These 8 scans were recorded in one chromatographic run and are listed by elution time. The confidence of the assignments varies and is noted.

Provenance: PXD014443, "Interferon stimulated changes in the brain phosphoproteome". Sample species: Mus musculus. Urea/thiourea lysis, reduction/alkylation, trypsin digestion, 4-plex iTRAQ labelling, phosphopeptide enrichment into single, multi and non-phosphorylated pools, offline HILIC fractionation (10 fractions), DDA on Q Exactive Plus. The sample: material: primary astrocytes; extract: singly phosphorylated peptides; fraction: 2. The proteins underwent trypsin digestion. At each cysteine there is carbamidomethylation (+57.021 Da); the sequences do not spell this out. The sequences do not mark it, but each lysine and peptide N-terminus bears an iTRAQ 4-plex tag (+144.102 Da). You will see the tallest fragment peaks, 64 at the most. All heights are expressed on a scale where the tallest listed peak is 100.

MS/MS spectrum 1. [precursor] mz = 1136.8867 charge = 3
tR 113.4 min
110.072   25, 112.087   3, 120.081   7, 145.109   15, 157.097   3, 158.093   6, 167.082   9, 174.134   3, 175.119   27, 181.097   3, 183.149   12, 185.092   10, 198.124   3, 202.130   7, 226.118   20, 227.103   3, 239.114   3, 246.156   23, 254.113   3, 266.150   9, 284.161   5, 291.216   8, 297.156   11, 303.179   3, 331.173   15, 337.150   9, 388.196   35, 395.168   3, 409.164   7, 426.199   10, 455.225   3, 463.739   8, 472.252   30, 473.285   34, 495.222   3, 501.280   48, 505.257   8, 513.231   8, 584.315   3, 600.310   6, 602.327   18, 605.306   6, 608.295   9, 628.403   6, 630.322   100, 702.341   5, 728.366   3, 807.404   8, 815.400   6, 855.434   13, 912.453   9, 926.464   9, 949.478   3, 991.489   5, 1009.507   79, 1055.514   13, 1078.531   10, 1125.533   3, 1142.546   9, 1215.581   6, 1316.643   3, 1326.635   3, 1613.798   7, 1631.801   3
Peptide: GEGLEPQAESPSVLGTPISTHS(ph)PPSQQPEAR isolated at M+1
Probability correct: 0.99
Fragment assignments:
110.072 → imm(H)
112.087 → imm(R-NH3)
145.109 → whole tag
157.097 → SP-CO internal
158.093 → y1-NH3+
167.082 → SP-H2O internal
174.134 → a1+
175.119 → y1+
185.092 → SP internal
198.124 → PQ-CO internal
202.130 → b1+
226.118 → PQ internal
227.103 → EP internal
239.114 → TH internal
246.156 → y2+
266.150 → PSV-H2O internal
284.161 → PSV internal
297.156 → PQA internal
303.179 → a2+
331.173 → b2+
388.196 → b3+
426.199 → EPQA internal
455.225 → y4-NH3+
472.252 → y4+
473.285 → a4+
501.280 → b4+
505.257 → y9++
513.231 → PQAES internal
600.310 → y5+
602.327 → a5+
608.295 → y11-H3PO4++
630.322 → b5+
702.341 → y13-H3PO4++
728.366 → y6+
807.404 → y15-H3PO4++
815.400 → y7+
855.434 → b7+
912.453 → y8+
926.464 → b8+
991.489 → y9-H2O+
1009.507 → y9+
1055.514 → b9+
1078.531 → y10-H3PO4+
1142.546 → b10+
1215.581 → y11-H3PO4+
1316.643 → y12-H3PO4+
1326.635 → b12+
1613.798 → y15-H3PO4+

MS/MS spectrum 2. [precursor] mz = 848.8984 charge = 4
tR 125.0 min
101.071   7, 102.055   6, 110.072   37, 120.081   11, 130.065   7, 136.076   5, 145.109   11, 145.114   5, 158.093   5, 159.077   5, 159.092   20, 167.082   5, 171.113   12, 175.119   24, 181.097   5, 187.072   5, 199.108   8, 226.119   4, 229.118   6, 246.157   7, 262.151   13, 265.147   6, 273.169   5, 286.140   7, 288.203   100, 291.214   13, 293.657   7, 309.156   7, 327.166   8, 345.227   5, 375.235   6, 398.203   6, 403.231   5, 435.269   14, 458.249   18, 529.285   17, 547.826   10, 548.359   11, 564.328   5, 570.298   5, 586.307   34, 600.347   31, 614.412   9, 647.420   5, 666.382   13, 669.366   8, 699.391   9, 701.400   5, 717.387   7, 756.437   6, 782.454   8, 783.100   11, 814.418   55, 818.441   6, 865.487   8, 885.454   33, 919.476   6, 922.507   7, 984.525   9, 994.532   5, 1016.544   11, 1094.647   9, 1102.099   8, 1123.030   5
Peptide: QGQAGLDAVPTQAATHDNEWEM(ox)LS(ph)PQLSR isolated at M+2
Probability correct: 0.99
Fragment assignments:
101.071 → imm(Q)
102.055 → imm(E)
110.072 → imm(H)
145.109 → whole tag
158.093 → y1-NH3+
159.077 → DA-CO internal
159.092 → imm(W)
171.113 → GL internal
175.119 → y1+
181.097 → PT-H2O internal
187.072 → DA internal
199.108 → PT internal
226.119 → PQ internal
229.118 → LD internal
262.151 → y2+
273.169 → b1+
286.140 → GLD internal
309.156 → PTQ-H2O internal
327.166 → PTQ internal
375.235 → y3+
398.203 → PTQA internal
458.249 → b3+
529.285 → b4+
586.307 → b5+
600.347 → y5+
669.366 → y6-H3PO4+
699.391 → b6+
782.454 → y7-H3PO4+
814.418 → b7+
885.454 → b8+
984.525 → b9+

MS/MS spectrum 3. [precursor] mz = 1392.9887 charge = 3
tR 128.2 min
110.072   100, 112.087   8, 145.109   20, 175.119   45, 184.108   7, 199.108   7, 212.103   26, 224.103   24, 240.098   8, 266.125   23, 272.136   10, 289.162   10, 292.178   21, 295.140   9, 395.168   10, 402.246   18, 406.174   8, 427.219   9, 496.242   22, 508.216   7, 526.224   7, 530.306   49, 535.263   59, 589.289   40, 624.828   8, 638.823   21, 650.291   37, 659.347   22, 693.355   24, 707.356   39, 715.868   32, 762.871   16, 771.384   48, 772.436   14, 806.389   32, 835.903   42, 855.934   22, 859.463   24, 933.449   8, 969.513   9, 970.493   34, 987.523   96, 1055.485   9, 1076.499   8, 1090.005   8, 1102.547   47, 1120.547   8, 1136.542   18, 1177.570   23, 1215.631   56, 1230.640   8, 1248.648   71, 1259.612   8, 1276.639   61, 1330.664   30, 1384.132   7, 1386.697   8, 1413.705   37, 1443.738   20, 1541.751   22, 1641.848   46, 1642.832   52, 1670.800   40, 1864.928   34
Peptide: FQDDRVTNGVHQEPNTGSSPGS(ph)PTLDIDQSIEQLNR isolated at M+1
Probability correct: 0.85
Fragment assignments:
110.072 → imm(H)
112.087 → imm(R-NH3)
145.109 → whole tag
175.119 → y1+
184.108 → PN-CO internal
199.108 → PT internal
212.103 → PN internal
266.125 → HQ internal
272.136 → y2-NH3+
289.162 → y2+
292.178 → b1+
395.168 → HQE internal
402.246 → y3+
427.219 → PTLD internal
530.306 → y4+
535.263 → b3+
589.289 → b9++
638.823 → b10++
650.291 → b4+
659.347 → y5+
707.356 → b11++
762.871 → b12-NH3++
771.384 → b12++
772.436 → y6+
806.389 → b5+
835.903 → b13++
855.934 → y15-H3PO4++
859.463 → y7+
969.513 → y8-H2O+
970.493 → y8-NH3+
987.523 → y8+
1055.485 → b18-NH3++
1102.547 → y9+
1120.547 → b8+
1177.570 → b9+
1215.631 → y10+
1248.648 → a10+
1259.612 → b10-NH3+
1276.639 → b10+
1330.664 → y11+
1413.705 → b11+
1443.738 → y12+
1541.751 → b12+
1641.848 → y14+
1670.800 → b13+
1864.928 → y17-H3PO4+

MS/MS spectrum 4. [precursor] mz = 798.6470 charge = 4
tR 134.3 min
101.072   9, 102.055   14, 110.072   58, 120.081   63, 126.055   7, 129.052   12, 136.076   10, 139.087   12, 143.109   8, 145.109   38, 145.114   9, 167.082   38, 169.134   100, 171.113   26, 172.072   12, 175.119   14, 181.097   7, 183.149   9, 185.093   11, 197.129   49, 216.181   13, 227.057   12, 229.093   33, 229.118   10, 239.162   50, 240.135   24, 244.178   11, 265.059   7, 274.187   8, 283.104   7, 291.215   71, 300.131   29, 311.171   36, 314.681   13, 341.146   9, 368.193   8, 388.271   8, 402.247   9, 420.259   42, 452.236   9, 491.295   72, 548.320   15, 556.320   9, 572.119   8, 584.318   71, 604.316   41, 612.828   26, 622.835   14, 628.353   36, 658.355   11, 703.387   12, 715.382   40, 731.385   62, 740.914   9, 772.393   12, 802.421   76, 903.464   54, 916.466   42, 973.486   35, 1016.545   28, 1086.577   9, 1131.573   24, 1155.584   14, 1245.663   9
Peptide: VGPGEFANGLS(ph)PTPVNGGALDLTSSHAEK isolated at M+1
Probability correct: 0.60
Other contenders: VGPGEFANGLSPT(ph)PVNGGALDLTSSHAEK isolated at M+1 (prob. 0.25); VGPGEFANGLS(ph)PTPVN(deam)GGALDLTSSHAEK (prob. 0.10)
Fragment assignments, taking the likeliest candidate:
102.055 → imm(E)
110.072 → imm(H)
120.081 → imm(F)
145.109 → whole tag
169.134 → PV-CO internal
171.113 → GL internal
172.072 → NG internal
197.129 → PV internal
216.181 → a1+
229.093 → NGG internal
229.118 → LD internal
244.178 → b1+
265.059 → S(ph)P internal
274.187 → y1-NH3+
291.215 → y1+
300.131 → NGGA internal
311.171 → PVN internal
314.681 → y4++
341.146 → GPGE internal
368.193 → PVNG internal
402.247 → y2-H2O+
420.259 → y2+
452.236 → y7++
491.295 → y3+
556.320 → a5+
584.318 → b5+
622.835 → y10++
628.353 → y4+
658.355 → y11++
703.387 → a6+
715.382 → y5+
731.385 → b6+
772.393 → y14++
802.421 → b7+
903.464 → y7+
916.466 → b8+
973.486 → b9+
1016.545 → y8+
1086.577 → b10+
1131.573 → y9+
1155.584 → b11-H3PO4+

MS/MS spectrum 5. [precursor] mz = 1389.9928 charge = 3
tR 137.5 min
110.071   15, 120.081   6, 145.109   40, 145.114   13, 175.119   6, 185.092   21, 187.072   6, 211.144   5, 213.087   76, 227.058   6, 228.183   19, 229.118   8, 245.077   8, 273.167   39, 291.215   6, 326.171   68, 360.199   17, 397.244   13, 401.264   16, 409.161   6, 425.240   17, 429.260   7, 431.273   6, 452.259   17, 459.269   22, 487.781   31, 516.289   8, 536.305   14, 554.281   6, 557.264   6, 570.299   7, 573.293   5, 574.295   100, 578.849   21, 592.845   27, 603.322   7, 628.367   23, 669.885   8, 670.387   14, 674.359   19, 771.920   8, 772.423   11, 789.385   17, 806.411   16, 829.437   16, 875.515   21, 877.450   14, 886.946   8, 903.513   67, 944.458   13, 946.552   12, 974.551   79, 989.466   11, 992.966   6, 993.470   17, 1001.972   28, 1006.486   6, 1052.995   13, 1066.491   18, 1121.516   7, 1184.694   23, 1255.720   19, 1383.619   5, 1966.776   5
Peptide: QSVDGKAPLATGEDDDDEVPDLVENFDEASKNEAN isolated at M+2
Probability correct: 0.60
Other contenders: QSVDGKAPLATGEDDDDEVPDLVEN(deam)FDEASKNEAN isolated at M+1 (prob. 0.35)
Fragment assignments, taking the likeliest candidate:
120.081 → imm(F)
145.109 → whole tag
185.092 → PD-CO internal
187.072 → y2-NH3+
211.144 → PL internal
213.087 → PD internal
229.118 → EV internal
245.077 → ED internal
273.167 → b1+
326.171 → EVP internal
360.199 → b2+
401.264 → GKA internal
425.240 → VPDL internal
431.273 → a3+
452.259 → b6++
459.269 → b3+
487.781 → b7++
516.289 → KNE internal
536.305 → b8++
554.281 → PDLVE internal
557.264 → b4-NH3+
574.295 → b4+
592.845 → b9++
603.322 → SKNE internal
628.367 → b10++
669.885 → b11-H2O++
670.387 → b11-H2O++ 13C
771.920 → b13++
772.423 → b13++ 13C
789.385 → y6-NH3+
806.411 → y6+
829.437 → b14++
875.515 → a6+
877.450 → y7+
886.946 → b15++
903.513 → b6+
944.458 → b16++
946.552 → a7+
974.551 → b7+
989.466 → y8-NH3+
992.966 → b17-H2O++
993.470 → b17-NH3++
1001.972 → b17++
1006.486 → y8+
1066.491 → b18++
1121.516 → y9+
1184.694 → b9+
1255.720 → b10+

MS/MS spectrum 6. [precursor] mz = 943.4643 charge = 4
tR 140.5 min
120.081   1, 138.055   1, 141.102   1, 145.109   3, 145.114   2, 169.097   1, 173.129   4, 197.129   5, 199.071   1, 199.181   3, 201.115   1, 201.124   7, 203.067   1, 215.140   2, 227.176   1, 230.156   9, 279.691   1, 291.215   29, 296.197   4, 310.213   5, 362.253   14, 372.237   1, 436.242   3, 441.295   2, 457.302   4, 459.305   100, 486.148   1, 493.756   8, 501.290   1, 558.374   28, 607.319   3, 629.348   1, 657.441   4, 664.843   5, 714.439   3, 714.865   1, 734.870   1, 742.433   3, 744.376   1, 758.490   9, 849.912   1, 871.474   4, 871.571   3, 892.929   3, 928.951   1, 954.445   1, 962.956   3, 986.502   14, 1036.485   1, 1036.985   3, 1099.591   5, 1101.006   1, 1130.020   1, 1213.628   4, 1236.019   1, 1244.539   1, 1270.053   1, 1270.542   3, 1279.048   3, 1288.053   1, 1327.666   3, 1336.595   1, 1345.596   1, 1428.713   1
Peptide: RAEQIEDINNTGTES(ph)ASEEGDDSLLITVVPAK isolated at M+1
Probability correct: 0.55
Other contenders: RAEQIEDINNTGT(ph)ESASEEGDDSLLITVVPAK isolated at M+1 (prob. 0.35); RAEQIEDINNTGTESAS(ph)EEGDDSLLITVVPAK isolated at M+1 (prob. 0.05)
Fragment assignments, taking the likeliest candidate:
141.102 → PA-CO internal
145.109 → whole tag
169.097 → PA internal
173.129 → SL-CO internal
197.129 → VP internal
199.181 → LL-CO internal
201.124 → SL internal
203.067 → DS internal
215.140 → IT internal
227.176 → LL internal
230.156 → y3++
279.691 → y4++
291.215 → y1+
296.197 → VVP internal
362.253 → y2+
436.242 → b6++
441.295 → y3-H2O+
459.305 → y3+
493.756 → b7++
501.290 → b3+
558.374 → y4+
607.319 → b9++
629.348 → b4+
657.441 → y5+
714.439 → a5+
714.865 → b11++
742.433 → b5+
758.490 → y6+
849.912 → b14-NH3++
871.474 → b6+
871.571 → y7+
892.929 → b15-H3PO4++
986.502 → b7+
1036.485 → b18-H3PO4++
1036.985 → b18-H3PO4++ 13C
1099.591 → b8+
1101.006 → b19-H3PO4++
1213.628 → b9+
1236.019 → b21++
1244.539 → b22-H3PO4++
1288.053 → b23-H3PO4++
1327.666 → b10+
1428.713 → b11+

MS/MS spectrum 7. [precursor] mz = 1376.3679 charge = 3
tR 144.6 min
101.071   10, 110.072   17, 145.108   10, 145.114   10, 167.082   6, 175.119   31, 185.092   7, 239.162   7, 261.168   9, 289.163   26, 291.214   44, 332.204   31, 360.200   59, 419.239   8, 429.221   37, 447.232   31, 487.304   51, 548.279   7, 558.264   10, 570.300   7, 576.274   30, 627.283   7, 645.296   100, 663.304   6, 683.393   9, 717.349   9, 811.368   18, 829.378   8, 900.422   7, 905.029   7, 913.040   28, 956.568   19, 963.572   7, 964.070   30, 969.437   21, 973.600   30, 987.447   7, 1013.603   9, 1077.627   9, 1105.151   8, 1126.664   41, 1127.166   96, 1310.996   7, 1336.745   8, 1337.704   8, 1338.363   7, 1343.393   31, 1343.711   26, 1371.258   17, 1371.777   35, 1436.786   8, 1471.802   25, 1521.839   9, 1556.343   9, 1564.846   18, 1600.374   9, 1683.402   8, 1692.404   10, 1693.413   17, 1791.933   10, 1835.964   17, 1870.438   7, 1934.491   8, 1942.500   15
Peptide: GSASESPS(ph)ASVAEATTTDVQ(deam)VTPTALLQLDREQIRK isolated at M+1
Probability correct: 0.60
Other contenders: GSASESPSAS(ph)VAEATTTDVQVTPTALLQLDREQIRK isolated at M+2 (prob. 0.10); GSASESPS(ph)ASVAEATTTDVQVTPTALLQLDREQIRK isolated at M+2 (prob. 0.10); GSASESPS(ph)ASVAEATTTDVQVTPTALLQ(deam)LDREQIRK isolated at M+1 (prob. 0.05)
Fragment assignments, taking the likeliest candidate:
101.071 → imm(Q)
145.108 → whole tag
167.082 → SP-H2O internal
185.092 → SP internal
261.168 → a2+
289.163 → b2+
291.214 → y1+
332.204 → a3+
360.200 → b3+
419.239 → a4+
429.221 → b4-H2O+
447.232 → b4+
487.304 → y6++
548.279 → a5+
558.264 → b5-H2O+
576.274 → b5+
645.296 → b6-H2O+
663.304 → b6+
829.378 → b8-H3PO4+
900.422 → b9-H3PO4+
913.040 → y14++
956.568 → y6-NH3+
963.572 → y15++
964.070 → y15++ 13C
973.600 → y6+
987.447 → b10-H3PO4+
1077.627 → y17++
1127.166 → y18++
1343.393 → prec-H3PO4+++
1371.777 → y23++
1471.802 → y25++
1556.343 → y27-NH3++
1564.846 → y27++
1600.374 → y28++
1683.402 → y30-H3PO4++

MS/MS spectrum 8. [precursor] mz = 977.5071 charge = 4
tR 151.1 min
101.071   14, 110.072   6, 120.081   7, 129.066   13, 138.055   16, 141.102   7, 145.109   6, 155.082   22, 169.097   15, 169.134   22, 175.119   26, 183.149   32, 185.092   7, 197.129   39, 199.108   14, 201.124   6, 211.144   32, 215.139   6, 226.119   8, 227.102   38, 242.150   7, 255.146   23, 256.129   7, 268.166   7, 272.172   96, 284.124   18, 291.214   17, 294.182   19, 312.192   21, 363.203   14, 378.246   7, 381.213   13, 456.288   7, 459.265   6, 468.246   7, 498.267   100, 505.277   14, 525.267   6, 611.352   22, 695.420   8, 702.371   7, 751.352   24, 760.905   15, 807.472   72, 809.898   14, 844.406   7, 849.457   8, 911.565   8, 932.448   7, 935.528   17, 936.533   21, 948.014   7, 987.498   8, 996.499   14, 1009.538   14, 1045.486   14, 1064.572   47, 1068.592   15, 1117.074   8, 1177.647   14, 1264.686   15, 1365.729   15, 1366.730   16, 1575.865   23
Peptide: KS(ph)SVRT(ph)PESVVSTGPELQPLTSIEQPVIPEPR isolated at M+1
Probability correct: 0.40
Other contenders: KSS(ph)VRT(ph)PESVVSTGPELQPLTSIEQPVIPEPR isolated at M+1 (prob. 0.40); KS(ph)S(ph)VRTPESVVSTGPELQPLTSIEQPVIPEPR isolated at M+1 (prob. 0.05)
Fragment assignments, taking the likeliest candidate:
101.071 → imm(Q)
145.109 → whole tag
155.082 → GP internal
169.134 → PV-CO internal
175.119 → y1+
183.149 → PL-CO internal
197.129 → PV internal
199.108 → PE-CO internal
201.124 → SI internal
211.144 → PL internal
215.139 → LT internal
226.119 → QP internal
227.102 → PE internal
242.150 → LQ internal
255.146 → y2-NH3+
256.129 → TGP internal
272.172 → y2+
284.124 → GPE internal
294.182 → PLT-H2O internal
312.192 → PLT internal
459.265 → y8-H2O++
468.246 → PELQ internal
498.267 → y4+
505.277 → b6-H3PO4++
611.352 → y5+
751.352 → b10-H2O++
760.905 → b11-H3PO4++
807.472 → y7+
809.898 → b11++
844.406 → b12-H2O++
932.448 → b14++
935.528 → y8+
936.533 → y8+ 13C
996.499 → b16-H3PO4++
1009.538 → b6-H3PO4+
1045.486 → b16++
1064.572 → y9+
1117.074 → b18-H3PO4++
1177.647 → y10+
1264.686 → y11+
1365.729 → y12+
1366.730 → y12+ 13C
1575.865 → y14+